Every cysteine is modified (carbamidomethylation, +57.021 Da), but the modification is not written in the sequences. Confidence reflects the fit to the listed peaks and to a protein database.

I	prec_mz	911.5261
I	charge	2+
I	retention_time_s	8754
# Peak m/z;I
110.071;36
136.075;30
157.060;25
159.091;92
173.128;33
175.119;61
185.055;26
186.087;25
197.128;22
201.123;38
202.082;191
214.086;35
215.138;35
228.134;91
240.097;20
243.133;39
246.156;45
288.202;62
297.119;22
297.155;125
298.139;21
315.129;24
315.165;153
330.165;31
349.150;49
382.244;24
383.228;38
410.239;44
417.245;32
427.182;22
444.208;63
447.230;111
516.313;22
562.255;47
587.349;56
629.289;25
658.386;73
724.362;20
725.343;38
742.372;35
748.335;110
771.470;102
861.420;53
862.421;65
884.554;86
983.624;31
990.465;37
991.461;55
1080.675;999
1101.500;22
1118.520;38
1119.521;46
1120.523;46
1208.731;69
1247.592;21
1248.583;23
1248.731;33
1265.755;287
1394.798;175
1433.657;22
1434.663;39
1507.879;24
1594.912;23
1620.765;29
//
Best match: INSLEGQPVILAAVELR
Conf.: near certain
Mods: none
Error: +0.9 ppm
Backbone bonds with an ion: 15 of 16
Measured neutral mass: 1821.038 Da
Peak labels: y1 at 175.119 | y2 at 288.202 | y3 at 417.245 | y4 at 516.313 | y5 at 587.349 | y6 at 658.386 | y7 at 771.470 | y8 at 884.554 | y9 at 983.624 | y10 at 1080.675 | y11 at 1208.731 | y12 at 1265.755 | y13 at 1394.798 | y14 at 1507.879 | y15 at 1594.912 | b2 at 228.134 | b3 at 315.165 | b7 at 742.372 | y12-17 at 1248.731 | b3-18 at 297.155 | b3-17 at 298.139 | b4-18 at 410.239 | b7-18 at 724.362 | b7-17 at 725.343 | int SL-28 at 173.128 | int GQ at 186.087 | int PV at 197.128 | int SL at 201.123 | int NS at 202.082 | int LE-28 at 215.138 | int LE at 243.133 | int EGQ-18 at 297.119 | int EGQ at 315.129 | int SLE at 330.165 | int NSLE at 444.208

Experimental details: Sample details: organism: microbial mat metagenome (Epsilon- and Gammaproteobacteria); material: filamentous microbial biofilm; setting: shallow-water marine gas vent, about 3 m depth; extract: total protein, Laemmli buffer and urea, in-gel trypsin digest; method: label-free nanoLC-MS/MS, C18, Q Exactive HF, data-dependent acquisition. The protease here was trypsin.